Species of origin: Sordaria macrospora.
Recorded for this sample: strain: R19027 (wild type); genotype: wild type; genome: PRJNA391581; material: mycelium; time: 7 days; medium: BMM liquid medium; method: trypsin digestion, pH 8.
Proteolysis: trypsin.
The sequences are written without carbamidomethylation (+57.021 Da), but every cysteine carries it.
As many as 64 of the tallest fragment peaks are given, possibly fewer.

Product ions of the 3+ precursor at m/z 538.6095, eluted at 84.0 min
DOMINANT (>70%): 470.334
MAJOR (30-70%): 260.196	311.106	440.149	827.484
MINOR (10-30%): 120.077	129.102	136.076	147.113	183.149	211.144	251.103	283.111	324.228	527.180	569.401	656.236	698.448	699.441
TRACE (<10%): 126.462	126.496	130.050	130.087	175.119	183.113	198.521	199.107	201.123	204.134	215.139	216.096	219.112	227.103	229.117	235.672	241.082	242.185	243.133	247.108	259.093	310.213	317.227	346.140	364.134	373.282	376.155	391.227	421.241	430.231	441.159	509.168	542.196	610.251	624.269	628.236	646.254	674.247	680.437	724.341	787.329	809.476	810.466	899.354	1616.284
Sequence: M[Oxidation]YESFLEEVPILK
Confidence: very high, 99%
Runners-up: none
Formula: C75H116N14O23S; Calculated monoisotopic mass: 1612.8058 Da; Species: Sordaria macrospora; Order not fixed by the main ion series: M1-Y2
Ions assigned: {"470.334": "y4", "440.149": "b3", "260.196": "y2", "311.106": "b2", "827.484": "y7", "211.144": "internal-PI", "183.149": "internal-PI-CO", "129.102": "y1-H2O", "569.401": "y5", "698.448": "y6", "324.228": "internal-PIL", "527.180": "b4", "147.113": "y1", "283.111": "a2", "136.076": "Y immonium", "656.236": "b5-H2O", "509.168": "b4-H2O", "674.247": "b5", "259.093": "internal-EE", "810.466": "y7-NH3", "809.476": "y7-H2O", "130.087": "y1-NH3", "241.082": "internal-EE-H2O", "787.329": "b6", "610.251": "b5-CH4SO", "215.139": "internal-LE-CO", "243.133": "internal-LE", "242.185": "y2-H2O", "201.123": "internal-EV-CO", "680.437": "y6-H2O", "235.672": "y4++", "646.254": "a5", "229.117": "internal-EV", "247.108": "b2-CH4SO", "310.213": "internal-VPI", "373.282": "y3"}